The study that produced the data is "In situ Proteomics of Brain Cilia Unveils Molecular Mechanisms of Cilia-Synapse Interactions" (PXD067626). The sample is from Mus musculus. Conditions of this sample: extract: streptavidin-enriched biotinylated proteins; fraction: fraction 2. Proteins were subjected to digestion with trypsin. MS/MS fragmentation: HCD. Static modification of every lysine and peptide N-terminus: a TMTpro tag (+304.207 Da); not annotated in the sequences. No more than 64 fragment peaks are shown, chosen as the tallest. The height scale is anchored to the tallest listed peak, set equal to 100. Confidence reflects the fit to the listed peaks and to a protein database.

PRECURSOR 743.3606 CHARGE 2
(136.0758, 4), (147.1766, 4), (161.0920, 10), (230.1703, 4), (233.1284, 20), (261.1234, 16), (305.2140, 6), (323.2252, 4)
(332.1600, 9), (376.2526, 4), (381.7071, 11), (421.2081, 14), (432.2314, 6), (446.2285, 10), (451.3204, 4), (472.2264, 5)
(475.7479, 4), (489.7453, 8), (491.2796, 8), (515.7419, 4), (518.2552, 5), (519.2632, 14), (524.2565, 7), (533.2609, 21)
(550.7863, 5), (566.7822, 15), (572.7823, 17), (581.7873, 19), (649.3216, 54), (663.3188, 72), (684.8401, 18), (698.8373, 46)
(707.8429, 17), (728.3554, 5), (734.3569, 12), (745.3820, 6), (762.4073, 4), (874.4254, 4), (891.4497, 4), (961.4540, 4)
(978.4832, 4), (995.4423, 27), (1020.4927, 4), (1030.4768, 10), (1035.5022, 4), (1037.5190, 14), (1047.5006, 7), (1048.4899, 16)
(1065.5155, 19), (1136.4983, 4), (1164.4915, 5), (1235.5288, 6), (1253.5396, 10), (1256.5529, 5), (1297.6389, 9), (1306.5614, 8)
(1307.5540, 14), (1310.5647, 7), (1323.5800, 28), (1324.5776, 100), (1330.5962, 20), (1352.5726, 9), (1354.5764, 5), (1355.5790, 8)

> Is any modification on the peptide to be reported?
Modifications to report: none.

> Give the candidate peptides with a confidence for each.
ADRDESSPYAA (confident)

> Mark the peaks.
136.0758,imm Y
161.0920,y2
233.1284,int PY-28
261.1234,int PY
305.2140,whole tag
332.1600,int PYA
376.2526,b1
421.2081,y4
446.2285,b5(2+)
489.7453,b6(2+)
491.2796,b2
524.2565,b7-18(2+)
533.2609,b7(2+)
572.7823,b8-18(2+)
581.7873,b8(2+)
663.3188,b9(2+)
698.8373,b10(2+)
734.3569,parent-18(2+)
745.3820,b4-17
762.4073,b4
874.4254,b5-17
891.4497,b5
961.4540,b6-17
978.4832,b6
995.4423,y9
1037.5190,a7
1047.5006,b7-18
1048.4899,b7-17
1065.5155,b7

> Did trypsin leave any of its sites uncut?
1, namely after R3.

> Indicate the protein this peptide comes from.
Small ribosomal subunit protein uS11 (Rps14, P62264), residues 64 to 74.

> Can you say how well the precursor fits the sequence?
The m/z calculates to 743.3607, so the error is -0.1 ppm.